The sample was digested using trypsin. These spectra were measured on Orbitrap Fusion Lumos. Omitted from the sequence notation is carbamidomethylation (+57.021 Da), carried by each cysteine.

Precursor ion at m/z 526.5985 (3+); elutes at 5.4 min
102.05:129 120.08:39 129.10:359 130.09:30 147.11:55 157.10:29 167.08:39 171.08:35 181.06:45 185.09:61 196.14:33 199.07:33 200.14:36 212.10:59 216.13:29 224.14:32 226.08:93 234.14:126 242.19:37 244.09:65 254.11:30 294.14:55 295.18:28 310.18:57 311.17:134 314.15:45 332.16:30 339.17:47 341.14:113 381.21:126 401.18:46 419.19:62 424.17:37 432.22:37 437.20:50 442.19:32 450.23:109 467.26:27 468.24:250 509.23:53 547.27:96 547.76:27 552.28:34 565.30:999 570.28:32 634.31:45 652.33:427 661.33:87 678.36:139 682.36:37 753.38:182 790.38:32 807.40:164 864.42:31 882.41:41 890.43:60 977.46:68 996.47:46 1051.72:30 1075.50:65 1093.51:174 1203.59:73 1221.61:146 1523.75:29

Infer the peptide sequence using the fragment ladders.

Given a precursor m/z of 526.5985 and a charge of 3+, the neutral mass equals 1576.774 Da.

y ladder from the C-terminus, baseline water + proton = 19.018:
y1 147.11: +128.09 = K
y2 234.14: +87.03 = S
y3 381.21: +147.07 = F
y4 468.24: +87.03 = S
y5 565.30: +97.06 = P
y6 652.33: +87.03 = S
y7 753.38: +101.05 = T
y8 882.41: +129.03 = E
y10 1093.51: +211.10 = perhaps N + P (order unknown)
y11 1221.61: +128.10 = K
From the end of the y ladder to the whole peptide (MH+): 356.17 = an unread stretch

That gives [356.17]K[211.10]ETSPSFSK; these steps do not settle the rest.

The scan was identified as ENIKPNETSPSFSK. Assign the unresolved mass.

Gap 356.17 -> ENI (356.170)
Gap 211.10 -> PN (211.096)
The peptide's calculated mass is 1576.773 Da.

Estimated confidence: confident, 99%
Annotation:
mz,ion
102.05,a1
120.08,immonium F
129.10,y1-H2O
130.09,y1-NH3
147.11,y1
157.10,int(SP-CO)
167.08,int(SP-H2O)
185.09,int(SP)
212.10,int(PN)
216.13,y2-H2O
226.08,b2-H2O
234.14,y2
242.19,int(IK)
244.09,b2
314.15,int(PSF-H2O)
332.16,int(PSF)
339.17,b3-H2O
341.14,int(PNE)
381.21,y3
419.19,int(SPSF)
442.19,int(PNET)
450.23,y4-H2O
467.26,b4-H2O
468.24,y4
565.30,y5
634.31,y6-H2O
652.33,y6
678.36,b6-H2O
753.38,y7
807.40,b7-H2O
864.42,y8-H2O
882.41,y8
1075.50,y10-H2O
1093.51,y10
1203.59,y11-H2O
1221.61,y11